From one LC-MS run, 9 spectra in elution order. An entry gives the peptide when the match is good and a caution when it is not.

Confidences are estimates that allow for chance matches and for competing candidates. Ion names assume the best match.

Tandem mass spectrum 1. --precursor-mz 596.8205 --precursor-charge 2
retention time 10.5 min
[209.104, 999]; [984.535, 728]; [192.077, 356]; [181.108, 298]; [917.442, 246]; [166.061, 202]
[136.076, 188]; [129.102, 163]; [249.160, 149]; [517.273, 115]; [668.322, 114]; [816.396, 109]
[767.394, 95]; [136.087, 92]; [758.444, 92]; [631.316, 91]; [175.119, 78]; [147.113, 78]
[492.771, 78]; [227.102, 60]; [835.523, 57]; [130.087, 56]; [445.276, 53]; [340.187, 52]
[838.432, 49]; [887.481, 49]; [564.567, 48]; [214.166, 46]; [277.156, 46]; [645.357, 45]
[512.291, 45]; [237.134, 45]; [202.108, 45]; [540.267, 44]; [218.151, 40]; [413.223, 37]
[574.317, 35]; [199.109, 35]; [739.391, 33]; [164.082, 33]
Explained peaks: 147.113 = y1 +K, 218.151 = y2 +A, 445.276 = y4 +QV, 574.317 = y5 +E, 645.357 = y6 +A, 758.444 = y7 +L, 887.481 = y8 +E, 984.535 = y9 +P, 492.771 = y9^2, 209.104 = b2 +AH, 129.102 = y1-18, 130.087 = y1-17, 181.108 = a2, 199.109 = internal PE-28, 227.102 = internal PE, 340.187 = internal PEL, 540.267 = internal PELAE, 668.322 = internal PELAEQ
Putative IDs:
- AHPELAEQVAK: 99%
Precursor error: +1.4 ppm | Backbone bonds with an ion: 8 of 10 | Observed mass: 1191.626 Da

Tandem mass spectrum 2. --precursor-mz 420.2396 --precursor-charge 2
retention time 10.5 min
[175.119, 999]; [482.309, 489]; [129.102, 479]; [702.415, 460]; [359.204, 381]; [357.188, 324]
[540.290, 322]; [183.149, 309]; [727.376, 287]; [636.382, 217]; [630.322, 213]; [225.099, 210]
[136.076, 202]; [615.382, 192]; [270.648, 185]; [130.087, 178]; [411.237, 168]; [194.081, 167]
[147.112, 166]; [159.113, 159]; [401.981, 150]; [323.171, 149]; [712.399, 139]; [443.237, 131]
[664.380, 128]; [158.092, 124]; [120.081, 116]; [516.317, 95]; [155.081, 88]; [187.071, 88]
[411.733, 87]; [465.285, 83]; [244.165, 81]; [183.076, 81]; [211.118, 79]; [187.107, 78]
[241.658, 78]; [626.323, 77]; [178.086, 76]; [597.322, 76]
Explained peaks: 175.119 = y1 +R, 516.317 = y4 +LID, 615.382 = y5 +V, 702.415 = y6 +S, 225.099 = b2 +HS, 158.092 = y1-17, 411.237 = p-18^2
Putative IDs:
- HSVLIDR: 98%
Precursor error: -1.7 ppm | Backbone bonds with an ion: 4 of 6 | Observed mass: 838.465 Da

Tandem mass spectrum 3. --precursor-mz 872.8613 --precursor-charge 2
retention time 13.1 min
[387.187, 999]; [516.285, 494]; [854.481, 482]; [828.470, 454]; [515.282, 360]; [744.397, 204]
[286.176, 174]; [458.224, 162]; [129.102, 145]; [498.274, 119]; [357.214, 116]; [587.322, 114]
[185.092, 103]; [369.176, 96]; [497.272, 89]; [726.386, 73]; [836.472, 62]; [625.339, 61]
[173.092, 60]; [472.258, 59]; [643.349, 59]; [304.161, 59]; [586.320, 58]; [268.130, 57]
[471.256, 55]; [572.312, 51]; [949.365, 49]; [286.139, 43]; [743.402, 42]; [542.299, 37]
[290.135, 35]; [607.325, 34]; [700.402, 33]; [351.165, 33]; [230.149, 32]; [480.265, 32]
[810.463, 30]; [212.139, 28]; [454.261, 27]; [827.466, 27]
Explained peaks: 304.161 = y2 +ER, 949.365 = y8, 173.092 = b2 +AT
Putative IDs:
- ATSGDNHLGGDDWDER: 60%
Observed mass: 1743.708 Da

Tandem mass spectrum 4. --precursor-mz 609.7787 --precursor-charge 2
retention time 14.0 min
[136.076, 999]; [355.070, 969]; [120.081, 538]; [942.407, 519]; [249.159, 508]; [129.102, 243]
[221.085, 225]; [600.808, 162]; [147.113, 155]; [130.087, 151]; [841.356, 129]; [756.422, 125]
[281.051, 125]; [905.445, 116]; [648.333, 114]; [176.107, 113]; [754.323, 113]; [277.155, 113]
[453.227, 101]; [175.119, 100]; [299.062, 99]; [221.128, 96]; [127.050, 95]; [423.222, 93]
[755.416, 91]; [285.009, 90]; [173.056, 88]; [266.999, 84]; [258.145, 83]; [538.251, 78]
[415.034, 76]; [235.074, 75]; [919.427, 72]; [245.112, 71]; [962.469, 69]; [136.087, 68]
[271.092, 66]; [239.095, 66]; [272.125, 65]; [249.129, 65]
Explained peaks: 147.113 = y1 +K, 423.222 = y3 +FE, 538.251 = y4 +D, 754.323 = y6 +SE, 841.356 = y7 +S, 942.407 = y8 +T, 277.155 = b2 +LY, 129.102 = y1-18, 130.087 = y1-17, 258.145 = y2-18, 249.159 = a2, 120.081 = imm F, 136.076 = imm Y
Putative IDs:
- LYTSSEDFEK: 99%
Precursor error: -1.9 ppm | Backbone bonds with an ion: 6 of 9 | Observed mass: 1217.543 Da

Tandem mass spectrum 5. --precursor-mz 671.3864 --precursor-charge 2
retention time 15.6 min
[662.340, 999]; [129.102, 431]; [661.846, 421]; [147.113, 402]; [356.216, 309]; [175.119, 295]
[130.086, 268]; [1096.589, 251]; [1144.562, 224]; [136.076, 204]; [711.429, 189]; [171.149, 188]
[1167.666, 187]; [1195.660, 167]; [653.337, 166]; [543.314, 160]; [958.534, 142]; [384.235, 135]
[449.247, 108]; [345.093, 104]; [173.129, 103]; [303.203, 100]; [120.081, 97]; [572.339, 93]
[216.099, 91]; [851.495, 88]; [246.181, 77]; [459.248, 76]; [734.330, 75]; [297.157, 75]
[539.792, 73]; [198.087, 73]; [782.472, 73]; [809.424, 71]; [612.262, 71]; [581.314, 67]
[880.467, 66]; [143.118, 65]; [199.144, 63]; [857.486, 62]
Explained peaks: 147.113 = y1 +K, 246.181 = y2 +V, 303.203 = y3 +G, 958.534 = y9, 384.235 = b3 +VQR, 851.495 = b7, 1096.589 = b10 +STG, 1195.660 = b11 +V, 129.102 = y1-18, 130.086 = y1-17, 539.792 = b10-18^2, 1167.666 = a11
Putative IDs:
- VQRPLWASTGVK: 90%
Precursor error: +1.3 ppm | Backbone bonds with an ion: 5 of 11 | Observed mass: 1340.758 Da

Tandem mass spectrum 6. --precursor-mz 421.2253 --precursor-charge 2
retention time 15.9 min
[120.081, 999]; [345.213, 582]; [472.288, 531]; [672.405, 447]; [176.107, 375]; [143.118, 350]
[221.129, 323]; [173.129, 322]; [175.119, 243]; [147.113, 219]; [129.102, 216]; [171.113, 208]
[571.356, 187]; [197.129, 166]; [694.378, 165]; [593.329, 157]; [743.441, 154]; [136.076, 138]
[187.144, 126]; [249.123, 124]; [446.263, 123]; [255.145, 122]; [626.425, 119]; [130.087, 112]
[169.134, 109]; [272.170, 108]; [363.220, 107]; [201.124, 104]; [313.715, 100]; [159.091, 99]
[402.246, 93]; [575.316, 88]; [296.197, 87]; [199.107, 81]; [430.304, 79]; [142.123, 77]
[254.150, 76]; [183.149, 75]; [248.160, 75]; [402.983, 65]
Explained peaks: 147.113 = y1 +K, 248.160 = y2 +T, 345.213 = y3 +P, 446.263 = y4 +T, 593.329 = y5 +F, 694.378 = y6 +T, 249.123 = b2 +FT, 129.102 = y1-18, 130.087 = y1-17, 575.316 = y5-18, 221.129 = a2, 120.081 = imm F
Putative IDs:
- FTFTPTK: 99%
Precursor error: -2.5 ppm | Backbone bonds with an ion: 6 of 6 | Observed mass: 840.436 Da

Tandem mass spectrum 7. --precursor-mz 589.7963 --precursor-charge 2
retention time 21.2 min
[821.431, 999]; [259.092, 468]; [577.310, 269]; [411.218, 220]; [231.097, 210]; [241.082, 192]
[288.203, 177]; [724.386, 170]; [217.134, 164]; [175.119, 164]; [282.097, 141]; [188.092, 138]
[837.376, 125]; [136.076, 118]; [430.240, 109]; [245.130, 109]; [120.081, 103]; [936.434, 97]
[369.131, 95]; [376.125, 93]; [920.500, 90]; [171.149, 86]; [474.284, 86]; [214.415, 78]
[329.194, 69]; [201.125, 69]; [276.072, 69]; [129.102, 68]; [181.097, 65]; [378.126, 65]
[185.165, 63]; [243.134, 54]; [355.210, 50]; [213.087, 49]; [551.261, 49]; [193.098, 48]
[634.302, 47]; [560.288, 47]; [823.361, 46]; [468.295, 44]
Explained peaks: 175.119 = y1 +R, 329.194 = y3 +GP, 430.240 = y4 +T, 577.310 = y5 +F, 821.431 = y7 +PF, 411.218 = y7^2, 920.500 = y8 +V, 259.092 = b2 +EE, 560.288 = y5-17, 241.082 = b2-18, 231.097 = a2, 217.134 = internal PF-28, 245.130 = internal PF, 120.081 = imm F
Putative IDs:
- EEVPFFTGPR: 99%
Precursor error: +1.1 ppm | Backbone bonds with an ion: 6 of 9 | Observed mass: 1177.578 Da

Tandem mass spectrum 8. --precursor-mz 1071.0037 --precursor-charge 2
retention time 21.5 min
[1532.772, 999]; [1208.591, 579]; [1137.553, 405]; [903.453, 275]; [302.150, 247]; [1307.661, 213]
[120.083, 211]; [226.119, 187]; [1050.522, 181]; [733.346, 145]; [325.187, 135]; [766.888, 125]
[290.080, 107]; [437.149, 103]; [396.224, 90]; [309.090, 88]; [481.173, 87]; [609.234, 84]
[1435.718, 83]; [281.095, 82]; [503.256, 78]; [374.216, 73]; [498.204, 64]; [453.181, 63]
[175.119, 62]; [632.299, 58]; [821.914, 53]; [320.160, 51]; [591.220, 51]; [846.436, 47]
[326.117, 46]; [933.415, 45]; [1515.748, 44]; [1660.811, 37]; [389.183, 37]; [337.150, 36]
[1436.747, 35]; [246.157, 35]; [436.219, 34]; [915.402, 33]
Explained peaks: 175.119 = y1 +R, 246.157 = y2 +A, 374.216 = y3 +Q, 503.256 = y4 +E, 632.299 = y5 +E, 733.346 = y6 +T, 846.436 = y7 +L, 903.453 = y8 +G, 1050.522 = y9 +F, 1137.553 = y10 +S, 1208.591 = y11 +A, 1307.661 = y12 +V, 1435.718 = y13 +Q, 1532.772 = y14 +P, 766.888 = y14^2, 320.160 = b3 +ATF, 481.173 = b4 +C[+58.0055], 609.234 = b5 +Q, 933.415 = b8 +PQV, 1515.748 = y14-17, 821.914 = y15-18^2, 302.150 = b3-18, 591.220 = b5-18, 915.402 = b8-18, 453.181 = a4, 226.119 = internal QP, 281.095 = internal FC[+58.0055]-28, 290.080 = internal C[+58.0055]Q, 309.090 = internal FC[+58.0055], 325.187 = internal PQV, 396.224 = internal PQVA, 437.149 = internal FC[+58.0055]Q, 120.083 = imm F
Putative IDs:
- ATFC[+58.0055]QPQVASFGLTEEQAR: 90%
Observed mass: 2139.993 Da

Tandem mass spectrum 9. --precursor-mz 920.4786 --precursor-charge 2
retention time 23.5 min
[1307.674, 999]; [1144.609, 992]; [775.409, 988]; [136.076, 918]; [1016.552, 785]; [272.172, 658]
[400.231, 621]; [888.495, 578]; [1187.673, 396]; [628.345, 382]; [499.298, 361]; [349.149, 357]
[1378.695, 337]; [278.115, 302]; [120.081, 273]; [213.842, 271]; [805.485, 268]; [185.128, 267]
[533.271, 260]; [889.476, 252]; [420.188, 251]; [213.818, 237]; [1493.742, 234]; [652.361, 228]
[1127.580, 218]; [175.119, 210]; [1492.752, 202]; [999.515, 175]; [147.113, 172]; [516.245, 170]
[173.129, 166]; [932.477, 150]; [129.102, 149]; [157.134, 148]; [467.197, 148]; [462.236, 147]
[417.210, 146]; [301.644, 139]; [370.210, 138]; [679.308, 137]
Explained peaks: 175.119 = y1 +R, 272.172 = y2 +P, 400.231 = y3 +Q, 499.298 = y4 +V, 628.345 = y5 +E, 775.409 = y6 +F, 888.495 = y7 +I, 1016.552 = y8 +Q, 1144.609 = y9 +Q, 1307.674 = y10 +Y, 1492.752 = y12 +NA, 185.128 = b2 +LA, 462.236 = b4 +YN, 533.271 = b5 +A, 1127.580 = y9-17, 516.245 = b5-17, 679.308 = b6-17, 157.134 = a2, 278.115 = internal YN, 349.149 = internal AYN, 370.210 = internal QQI, 420.188 = internal YQQ, 120.081 = imm F, 136.076 = imm Y
Putative IDs:
- LAYNAYQQIFEVQPR: 99%
Precursor error: +6.0 ppm | Backbone bonds with an ion: 13 of 14 | Observed mass: 1838.943 Da

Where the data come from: Proteins were subjected to digestion with trypsin. MS2 spectra: HCD, acquired on Q Exactive HF.